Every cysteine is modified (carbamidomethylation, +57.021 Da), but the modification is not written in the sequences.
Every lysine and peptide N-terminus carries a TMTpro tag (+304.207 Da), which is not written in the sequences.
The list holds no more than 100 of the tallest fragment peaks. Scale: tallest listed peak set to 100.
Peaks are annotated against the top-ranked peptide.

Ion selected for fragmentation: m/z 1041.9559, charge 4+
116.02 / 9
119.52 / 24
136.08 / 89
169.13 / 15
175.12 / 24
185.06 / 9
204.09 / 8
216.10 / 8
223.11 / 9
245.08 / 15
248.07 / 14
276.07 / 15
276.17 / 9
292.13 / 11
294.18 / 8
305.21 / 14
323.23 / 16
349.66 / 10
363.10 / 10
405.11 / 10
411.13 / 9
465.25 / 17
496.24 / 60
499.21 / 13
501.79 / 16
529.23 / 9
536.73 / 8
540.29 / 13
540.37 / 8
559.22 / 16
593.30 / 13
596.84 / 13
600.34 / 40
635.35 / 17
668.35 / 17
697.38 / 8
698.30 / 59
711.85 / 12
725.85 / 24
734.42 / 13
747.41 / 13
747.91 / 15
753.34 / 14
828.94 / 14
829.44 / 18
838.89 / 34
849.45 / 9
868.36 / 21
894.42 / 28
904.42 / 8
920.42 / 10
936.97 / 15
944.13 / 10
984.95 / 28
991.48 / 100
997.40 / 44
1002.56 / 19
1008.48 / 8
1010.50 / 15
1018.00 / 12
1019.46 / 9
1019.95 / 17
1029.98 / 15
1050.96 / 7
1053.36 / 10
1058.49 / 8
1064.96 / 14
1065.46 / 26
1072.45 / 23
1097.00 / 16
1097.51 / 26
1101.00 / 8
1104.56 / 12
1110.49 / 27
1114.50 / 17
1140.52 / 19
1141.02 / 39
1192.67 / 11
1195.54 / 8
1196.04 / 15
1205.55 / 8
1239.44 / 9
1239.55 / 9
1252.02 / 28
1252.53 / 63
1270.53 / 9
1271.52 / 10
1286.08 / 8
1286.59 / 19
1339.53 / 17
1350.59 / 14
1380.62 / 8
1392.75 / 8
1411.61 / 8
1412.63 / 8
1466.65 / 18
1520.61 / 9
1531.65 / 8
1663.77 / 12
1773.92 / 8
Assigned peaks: 991.48 y8, 136.08 imm. Y, 1252.53 b17++ iso1, 496.24 y8++, 698.30 y5, 838.89 b11++, 1252.02 b17++, 984.95 b13++, 894.42 y7, 1065.46 b14++ iso1, 725.85 b9++, 175.12 y1, 1002.56 b6, 1466.65 y12, 1114.50 b15++, 501.79 b6++, 559.22 internal PVSCD, 305.21 intact tag, 1064.96 b14++, 1104.56 y9, 920.42 b12++, 349.66 y5++, 363.10 internal SCD, 294.18 internal PPV
Peptide call: LRQNADQCCPEYECVCDPVSCDLPPVPHCER
Probability correct: 0.90
PTMs: only the fixed ones
Elemental formula: C164[13C]7H267N49[15N]2O58S6
Theoretical neutral mass: 4163.8011 Da
Precursor error: -1.6 ppm
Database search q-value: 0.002
From protein: von Willebrand factor (VWF, P04275)
Position in protein: 2312-2342

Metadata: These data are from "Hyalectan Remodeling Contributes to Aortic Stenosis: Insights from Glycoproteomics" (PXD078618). The sample comes from Homo sapiens. Sample details: material: aortic valve leaflet; extract: guanidine HCl extract, glycopeptide enriched (HILIC-Z); multiplexed groups: control valve, noncalcified and calcified regions of diseased valve, pooled reference. Protease: trypsin. These are HCD spectra acquired on Orbitrap Ascend.